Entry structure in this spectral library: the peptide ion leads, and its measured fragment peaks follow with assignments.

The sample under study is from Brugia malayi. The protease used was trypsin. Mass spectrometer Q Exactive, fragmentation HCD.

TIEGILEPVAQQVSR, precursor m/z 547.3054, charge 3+
```
101.071  21 <imm. Q>
102.055  16 <imm. E>
112.087  3 <imm. R-NH3>
115.086  3
116.070  6
120.080  21
129.065  5
129.102  7
130.061  3
130.086  3
136.075  23
142.122  8
143.117  13 <internal-GI-CO>
147.112  5
158.092  9 <y1-NH3>
169.060  6 <internal-EG-H2O>
169.133  47
171.112  7 <internal-GI>
175.118  24 <y1>
181.096  4
182.128  3
183.076  5
183.112  7
185.164  3
187.070  14 <internal-EG>
187.143  100 <a2>
197.128  23 <b2-H2O>
199.107  6 <internal-EP-CO>
199.179  4 <internal-IL-CO>
200.102  15 <internal-AQ>
200.139  5 <internal-QV-CO>
201.123  5
209.091  4 <internal-EP-H2O>
213.086  3
215.138  26 <b2>
221.127  4
227.102  8 <internal-EP>
227.174  3 <internal-IL>
228.133  3 <internal-QV>
229.117  3
234.123  5
235.143  5
239.112  5
240.097  7
243.133  17 <internal-IE>
244.164  12
245.123  7 <y2-NH3>
254.149  9
255.132  3
255.205  4
257.123  4 <internal-QQ>
262.150  12 <y2>
268.164  7 <internal-PVA>
272.159  7
280.164  3
282.144  3 <internal-IEG-H2O>
283.200  4
293.112  3
300.152  16 <internal-IEG>
326.169  6 <b3-H2O>
328.161  9 <internal-AQQ>
344.180  3 <b3>
361.217  15 <y3>
365.180  5
367.232  4
383.190  12 <b4-H2O>
385.242  4
395.227  3
401.201  13 <b4>
413.237  6 <internal-IEGI>
427.233  3
442.749  29 <y8^2>
457.274  4
468.277  4
471.266  4 <y4-H2O>
472.247  4 <y4-NH3>
486.290  7 <a5>
489.275  22 <y4>
496.275  16 <b5-H2O>
514.285  12 <b5>
524.276  5 <internal-PVAQQ>
542.281  4
586.316  8
599.326  4 <y5-H2O>
600.305  9 <y5-NH3>
609.358  9 <b6-H2O>
617.333  27 <y5>
625.314  6
627.369  5 <b6>
671.342  5 <y6-NH3>
685.383  4
688.370  76 <y6>
738.399  10 <b7-H2O>
756.410  13 <b7>
787.438  14 <y7>
831.470  8
842.299  5
884.490  52 <y8>
955.377  4
1013.535  5 <y9>
```
Assignment confidence: very high, 99%